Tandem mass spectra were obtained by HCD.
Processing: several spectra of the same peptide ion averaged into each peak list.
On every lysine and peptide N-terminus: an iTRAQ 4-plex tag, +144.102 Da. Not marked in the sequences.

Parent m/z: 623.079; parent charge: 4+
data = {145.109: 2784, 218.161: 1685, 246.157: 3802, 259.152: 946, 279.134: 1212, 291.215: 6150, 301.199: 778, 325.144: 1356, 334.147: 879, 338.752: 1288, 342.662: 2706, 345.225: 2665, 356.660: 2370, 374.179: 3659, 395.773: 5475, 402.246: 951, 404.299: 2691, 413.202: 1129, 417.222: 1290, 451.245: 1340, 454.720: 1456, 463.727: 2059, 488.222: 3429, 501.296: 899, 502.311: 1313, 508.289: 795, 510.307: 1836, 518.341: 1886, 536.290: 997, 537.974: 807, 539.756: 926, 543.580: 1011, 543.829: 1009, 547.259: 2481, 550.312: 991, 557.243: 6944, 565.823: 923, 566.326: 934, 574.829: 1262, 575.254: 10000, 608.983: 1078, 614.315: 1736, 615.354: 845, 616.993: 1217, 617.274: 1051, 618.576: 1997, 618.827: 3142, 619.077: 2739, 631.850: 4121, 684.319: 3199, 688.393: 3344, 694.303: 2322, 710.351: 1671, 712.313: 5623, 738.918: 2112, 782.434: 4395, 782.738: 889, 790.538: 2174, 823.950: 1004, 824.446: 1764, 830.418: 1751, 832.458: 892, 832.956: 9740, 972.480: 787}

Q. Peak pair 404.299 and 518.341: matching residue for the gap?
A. The spacing comes out at 114.042. That corresponds to asparagine (N), residue mass 114.043.

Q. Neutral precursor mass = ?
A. 2488.287 Da, calculated as (m/z − 1.00728) × 4.

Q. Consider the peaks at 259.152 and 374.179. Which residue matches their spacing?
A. A difference of 115.027 is observed; it matches aspartate (D), residue mass 115.027.

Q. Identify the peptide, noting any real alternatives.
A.
#1 NDNSHITSTLNENDKNLK, probability 99%

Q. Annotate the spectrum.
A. 145.109 cleaved tag, 259.152 b1, 291.215 y1, 356.660 b5++, 374.179 b2, 395.773 y4++, 404.299 y2, 413.202 b6++, 454.720 b7-H2O++, 463.727 b7++, 488.222 b3, 510.307 y6++, 518.341 y3, 547.259 a4, 557.243 b4-H2O, 565.823 y7-H2O++, 566.326 y7-H2O++ M+1, 574.829 y7++, 575.254 b4, 615.354 int DKNL, 618.576 p-H2O++++, 618.827 p-NH3++++, 619.077 p-NH3++++ M+1, 631.850 y8++, 684.319 a5, 688.393 y9++, 694.303 b5-H2O, 712.313 b5, 738.918 y10++, 782.434 y11++, 790.538 y4, 823.950 y12-H2O++, 824.446 y12-NH3++, 832.956 y12++

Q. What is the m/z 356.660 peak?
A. m/z 356.660, ion b5++, the first 5 residues (NDNSH), charge 2+.